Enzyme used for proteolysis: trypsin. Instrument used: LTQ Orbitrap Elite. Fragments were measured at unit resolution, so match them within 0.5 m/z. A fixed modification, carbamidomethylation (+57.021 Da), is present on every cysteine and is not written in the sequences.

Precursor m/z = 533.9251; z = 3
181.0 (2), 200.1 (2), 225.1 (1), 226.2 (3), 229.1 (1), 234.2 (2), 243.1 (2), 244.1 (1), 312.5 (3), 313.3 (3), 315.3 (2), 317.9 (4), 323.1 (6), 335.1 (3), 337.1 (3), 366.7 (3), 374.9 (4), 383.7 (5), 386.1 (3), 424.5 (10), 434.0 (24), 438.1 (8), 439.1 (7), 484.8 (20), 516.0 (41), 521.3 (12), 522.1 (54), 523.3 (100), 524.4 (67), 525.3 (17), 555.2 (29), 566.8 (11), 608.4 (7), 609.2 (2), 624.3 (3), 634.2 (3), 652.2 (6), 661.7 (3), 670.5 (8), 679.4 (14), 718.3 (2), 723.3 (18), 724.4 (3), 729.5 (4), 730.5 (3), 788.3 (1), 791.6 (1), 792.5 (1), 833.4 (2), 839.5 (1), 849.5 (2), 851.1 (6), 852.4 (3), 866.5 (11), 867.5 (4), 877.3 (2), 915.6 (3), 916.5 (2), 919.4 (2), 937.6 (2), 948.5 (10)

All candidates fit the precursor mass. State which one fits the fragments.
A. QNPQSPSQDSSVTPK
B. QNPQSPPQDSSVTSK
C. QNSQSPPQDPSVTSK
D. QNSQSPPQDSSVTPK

B fits best. Matching the b and y ions to the spectrum gives 9 for A, 15 for B, 7 for C and 4 for D.

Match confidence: very high, 99%
Matched peaks: y10++ = 523.3; b5 = 555.2; y4 = 434.0; y7 = 723.3; y13++ = 679.4; y5 = 521.3; y11++ = 566.8; y9 = 948.5; y6 = 608.4; b6 = 652.2; b3-NH3 = 323.1; y7 isotope = 724.4; b6-H2O = 634.2; y3 = 335.1; y6 isotope = 609.2